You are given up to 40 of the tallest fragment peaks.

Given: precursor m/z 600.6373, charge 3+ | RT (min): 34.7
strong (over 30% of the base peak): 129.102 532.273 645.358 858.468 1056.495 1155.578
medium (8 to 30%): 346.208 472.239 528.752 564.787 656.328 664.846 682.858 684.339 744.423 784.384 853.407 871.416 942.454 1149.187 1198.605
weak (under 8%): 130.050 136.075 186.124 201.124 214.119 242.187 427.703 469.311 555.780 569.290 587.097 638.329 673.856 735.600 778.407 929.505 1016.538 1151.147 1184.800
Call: LKDDPSQSANVLGEAQK
How sure: near certain
Alternative assignments: none
Modified residues: none
Formula: C75H126N22O29
Calculated monoisotopic mass: 1798.9061 Da
Error: -8.9 ppm
Intensity explained: 74%
Bonds covered: 11 of 16
Precursor neutral mass: 1798.890 Da
Order not shown by the fragments: L1-K2, G13-E14, A15-K17
Interpreted peaks: {"y1-H2O": 129.102, "int. NV-CO": 186.124, "int. NV": 214.119, "b2": 242.187, "y3": 346.208, "b8-NH3++": 427.703, "b4": 472.239, "b10++": 528.752, "y5": 532.273, "b5": 569.290, "y6": 645.358, "b6": 656.328, "y13++": 664.846, "y7": 744.423, "b7": 784.384, "b8-H2O": 853.407, "y8": 858.468, "b8": 871.416, "y9": 929.505, "b9": 942.454, "y10": 1016.538, "b10": 1056.495}

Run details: Biological source: Homo sapiens. Recorded for this sample: strain: SU-DIPG35; material: cultured cells; health: diffuse intrinsic pontine glioma; medium: tumor stem medium; extract: HLA-A2 peptide pull-down (BB7.2); method: Q Exactive Plus, nanoLC-MS/MS DDA. The analysis was done without digesting the sample with a protease.